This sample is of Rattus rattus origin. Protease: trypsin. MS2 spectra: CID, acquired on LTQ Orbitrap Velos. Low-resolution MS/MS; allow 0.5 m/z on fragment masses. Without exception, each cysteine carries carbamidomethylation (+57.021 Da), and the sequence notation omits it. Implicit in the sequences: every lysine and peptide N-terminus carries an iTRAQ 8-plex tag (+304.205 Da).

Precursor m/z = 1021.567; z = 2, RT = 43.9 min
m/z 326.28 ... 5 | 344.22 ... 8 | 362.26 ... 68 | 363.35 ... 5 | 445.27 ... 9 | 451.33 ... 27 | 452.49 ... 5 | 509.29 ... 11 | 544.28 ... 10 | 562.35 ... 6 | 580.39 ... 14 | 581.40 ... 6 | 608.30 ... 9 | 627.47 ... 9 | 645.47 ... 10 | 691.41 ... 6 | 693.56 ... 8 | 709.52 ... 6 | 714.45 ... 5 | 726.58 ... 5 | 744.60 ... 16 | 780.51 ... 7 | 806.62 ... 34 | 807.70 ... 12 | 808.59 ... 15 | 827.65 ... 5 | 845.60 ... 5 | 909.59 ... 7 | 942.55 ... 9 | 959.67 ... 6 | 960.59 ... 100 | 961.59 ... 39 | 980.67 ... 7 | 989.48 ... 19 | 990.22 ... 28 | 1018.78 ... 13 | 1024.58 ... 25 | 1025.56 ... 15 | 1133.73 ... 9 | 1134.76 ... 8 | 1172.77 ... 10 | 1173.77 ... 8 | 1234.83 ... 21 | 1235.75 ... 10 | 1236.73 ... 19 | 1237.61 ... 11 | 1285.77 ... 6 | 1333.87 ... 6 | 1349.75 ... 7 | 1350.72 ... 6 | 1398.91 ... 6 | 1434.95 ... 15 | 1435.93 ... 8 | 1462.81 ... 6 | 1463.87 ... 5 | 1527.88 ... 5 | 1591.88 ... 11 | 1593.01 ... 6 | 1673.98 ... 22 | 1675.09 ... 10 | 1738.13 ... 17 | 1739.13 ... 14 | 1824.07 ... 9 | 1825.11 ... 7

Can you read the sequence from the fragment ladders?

Precursor neutral mass is 2041.119 Da (m/z 1021.567, charge state 2+).

The y ladder begins at 19.018 (water plus a proton) and is read from the C-terminus:
y1 451.33: +432.31 = K(+304.21)
y3 693.56: +242.23 = a mass that would fit E + L/I, or N + Q
y4 806.62: +113.06 = L/I
y6 1018.78: +212.16 = a mass that would fit D + P, or L/I + V
y7 1133.73: +114.95 = D
y8 1234.83: +101.10 = T
y9 1333.87: +99.04 = V
y10 1434.95: +101.08 = T
Step from the final y ion to the whole peptide (MH+): 607.18 = a mass that would fit F + R, or M(+15.99) + R, after taking off the terminal +304.21

b series | from N-terminus | start H+ (1.007):
b1 362.26: +361.25 = G with the terminal +304.21
b2 509.29: +147.03 = possibly F, or M(+15.99)
b3 608.30: +99.01 = V
b4 709.52: +101.22 = T
b5 808.59: +99.07 = V
b6 909.59: +101.00 = T
b7 1024.58: +114.99 = D
b9 1236.73: +212.15 = a mass that would fit D + P, or L/I + V
b10 1349.75: +113.02 = L/I
b11 1462.81: +113.06 = L/I
b12 1591.88: +129.07 = E
Last b ion to MH+ minus water: 432.24 = K(+304.21)

Result: G<gap 147.03>VTVTD<gap 212.15>LLEK, incomplete where a mass is shown. I and L are not distinguished.

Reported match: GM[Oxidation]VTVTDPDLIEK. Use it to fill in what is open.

Gap 147.03 -> M[Oxidation] (147.035)
Gap 212.15 -> PD (212.080)
The whole peptide comes to 2041.123 Da, against 2041.119 measured.

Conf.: 99%
Peak identities: b1+ at 362.26; b1+ 13C at 363.35; y1+ at 451.33; y1+ 13C at 452.49; b2+ at 509.29; y2-H2O+ at 562.35; y2+ or a3+ at 580.39; b3+ at 608.30; b4-H2O+ at 691.41; y3+ at 693.56; b4+ at 709.52; a5+ at 780.51; y4+ at 806.62; y4+ 13C at 807.70; b5+ at 808.59; b6+ at 909.59; y6+ at 1018.78; b7+ at 1024.58; b7+ 13C at 1025.56; y7+ at 1133.73; y7+ 13C at 1134.76; y8+ at 1234.83; y8+ 13C at 1235.75; b9+ at 1236.73; b9+ 13C at 1237.61; y9+ at 1333.87; b10+ at 1349.75; b10+ 13C at 1350.72; y10+ at 1434.95; y10+ 13C at 1435.93; b11+ at 1462.81; b11+ 13C at 1463.87; b12+ at 1591.88; b12+ 13C at 1593.01